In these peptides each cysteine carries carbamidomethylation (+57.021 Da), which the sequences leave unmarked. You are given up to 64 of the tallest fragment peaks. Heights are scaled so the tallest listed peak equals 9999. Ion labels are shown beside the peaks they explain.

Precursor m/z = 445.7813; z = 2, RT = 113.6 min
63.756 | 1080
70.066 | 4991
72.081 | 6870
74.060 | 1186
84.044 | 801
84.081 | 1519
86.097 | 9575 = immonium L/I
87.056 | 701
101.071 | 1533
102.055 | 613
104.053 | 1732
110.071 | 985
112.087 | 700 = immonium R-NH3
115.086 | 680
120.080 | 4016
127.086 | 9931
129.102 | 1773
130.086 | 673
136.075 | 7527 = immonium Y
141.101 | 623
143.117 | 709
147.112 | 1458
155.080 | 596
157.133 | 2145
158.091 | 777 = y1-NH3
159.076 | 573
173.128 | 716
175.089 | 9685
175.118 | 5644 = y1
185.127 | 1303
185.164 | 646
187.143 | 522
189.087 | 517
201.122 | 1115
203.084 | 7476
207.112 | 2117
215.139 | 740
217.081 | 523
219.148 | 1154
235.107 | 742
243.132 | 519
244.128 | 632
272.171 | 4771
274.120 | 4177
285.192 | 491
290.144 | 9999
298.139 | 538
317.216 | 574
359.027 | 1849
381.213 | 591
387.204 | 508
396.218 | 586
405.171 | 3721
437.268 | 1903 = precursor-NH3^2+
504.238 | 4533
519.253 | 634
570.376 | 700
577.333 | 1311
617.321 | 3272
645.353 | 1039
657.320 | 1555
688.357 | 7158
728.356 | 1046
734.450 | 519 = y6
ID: RLLGYLR 0.75; else none of these 0.25
Neutral mass: 889.548 Da

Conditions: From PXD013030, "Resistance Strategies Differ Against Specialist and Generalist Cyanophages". Sample conditions: organism: Synechococcus; treatment: cyanophage infection. The peptides result from digestion with trypsin. Acquisition details: instrument Q Exactive, fragmentation HCD.